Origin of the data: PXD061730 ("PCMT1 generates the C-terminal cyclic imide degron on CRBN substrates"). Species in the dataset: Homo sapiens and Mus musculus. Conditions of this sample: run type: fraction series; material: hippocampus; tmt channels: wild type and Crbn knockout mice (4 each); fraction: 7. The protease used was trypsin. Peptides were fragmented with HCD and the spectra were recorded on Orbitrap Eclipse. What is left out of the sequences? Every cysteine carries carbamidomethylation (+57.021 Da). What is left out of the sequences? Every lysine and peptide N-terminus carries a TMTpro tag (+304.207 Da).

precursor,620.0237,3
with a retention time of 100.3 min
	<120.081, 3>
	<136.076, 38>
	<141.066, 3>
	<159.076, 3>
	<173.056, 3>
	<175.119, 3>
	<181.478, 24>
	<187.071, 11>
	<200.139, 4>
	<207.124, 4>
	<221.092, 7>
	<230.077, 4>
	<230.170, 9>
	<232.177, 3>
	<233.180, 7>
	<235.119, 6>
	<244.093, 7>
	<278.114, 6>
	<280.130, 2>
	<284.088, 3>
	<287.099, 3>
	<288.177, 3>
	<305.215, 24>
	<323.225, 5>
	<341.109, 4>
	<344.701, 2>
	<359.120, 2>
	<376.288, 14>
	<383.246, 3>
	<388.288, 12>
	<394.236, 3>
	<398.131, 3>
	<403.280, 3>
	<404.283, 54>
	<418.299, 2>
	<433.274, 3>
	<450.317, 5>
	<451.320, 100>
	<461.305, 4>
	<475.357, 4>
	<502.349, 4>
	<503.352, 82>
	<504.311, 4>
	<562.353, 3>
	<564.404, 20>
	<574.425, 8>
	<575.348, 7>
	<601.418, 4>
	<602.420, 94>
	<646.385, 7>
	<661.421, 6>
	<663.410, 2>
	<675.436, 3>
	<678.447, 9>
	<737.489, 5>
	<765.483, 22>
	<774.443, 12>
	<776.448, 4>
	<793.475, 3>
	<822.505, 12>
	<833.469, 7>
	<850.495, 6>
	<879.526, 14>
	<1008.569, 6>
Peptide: VVVYGGEGDNLK [99%]
Modifications: only the fixed ones | Formula: C71[13C]14H138N16[15N]4O25 | Monoisotopic mass: 1857.0493 Da | Error: -0.0 ppm | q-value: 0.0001 | Neutral mass: 1857.049 Da
Fragment ions:
451.320 y1
564.404 y2
678.447 y3
793.475 y4
850.495 y5
404.283 b1
503.352 b2
602.420 b3
765.483 b4
822.505 b5
879.526 b6
1008.569 b7
661.421 y3-NH3
776.448 y4-NH3
833.469 y5-NH3
376.288 a1
475.357 a2
574.425 a3
737.489 a4
159.076 GE-CO internal
173.056 GD internal
187.071 GE internal
221.092 YG internal
230.077 DN internal
244.093 GGE internal
278.114 YGG internal
287.099 GDN internal
359.120 GEGD internal
136.076 imm(Y)
305.215 tag ion